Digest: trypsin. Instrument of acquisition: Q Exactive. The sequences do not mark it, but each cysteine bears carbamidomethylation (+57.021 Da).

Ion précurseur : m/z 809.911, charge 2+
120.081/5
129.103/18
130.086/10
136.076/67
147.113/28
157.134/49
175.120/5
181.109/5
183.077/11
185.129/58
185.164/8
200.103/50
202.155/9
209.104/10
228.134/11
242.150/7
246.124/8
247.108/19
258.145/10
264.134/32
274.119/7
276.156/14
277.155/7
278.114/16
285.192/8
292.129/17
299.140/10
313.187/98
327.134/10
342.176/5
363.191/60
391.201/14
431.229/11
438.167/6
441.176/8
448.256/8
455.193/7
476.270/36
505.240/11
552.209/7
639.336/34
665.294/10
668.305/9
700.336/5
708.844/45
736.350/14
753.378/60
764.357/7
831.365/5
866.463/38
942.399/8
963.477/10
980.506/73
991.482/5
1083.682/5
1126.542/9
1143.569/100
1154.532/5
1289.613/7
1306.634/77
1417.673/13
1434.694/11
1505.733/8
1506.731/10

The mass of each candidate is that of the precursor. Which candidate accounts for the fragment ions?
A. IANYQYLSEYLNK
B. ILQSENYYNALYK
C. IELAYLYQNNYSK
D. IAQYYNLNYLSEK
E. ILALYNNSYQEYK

Chosen: D (IAQYYNLNYLSEK).

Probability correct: 0.99
Labelled peaks: y1 = 147.113 | y2 = 276.156 | y3 = 363.191 | y4 = 476.270 | y10 = 1306.634 | y11 = 1434.694 | y12 = 1505.733 | b2 = 185.129 | b3 = 313.187 | b6 = 753.378 | b7 = 866.463 | b8 = 980.506 | b9 = 1143.569 | y1-18 = 129.103 | y1-17 = 130.086 | y2-18 = 258.145 | y10-17 = 1289.613 | y11-17 = 1417.673 | y11-18^2 = 708.844 | b6-17 = 736.350 | b8-17 = 963.477 | b9-17 = 1126.542 | a2 = 157.134 | a3 = 285.192 | AQ internal = 200.103 | NL internal = 228.134 | QY-28 internal = 264.134 | YL internal = 277.155 | YN internal = 278.114 | QY internal = 292.129 | YY-28 internal = 299.140 | YY internal = 327.134 | NLN internal = 342.176 | YNL internal = 391.201 | YYN internal = 441.176 | QYY internal = 455.193 | YNLN internal = 505.240 | immonium Y = 136.076 | y12 isotope = 1506.731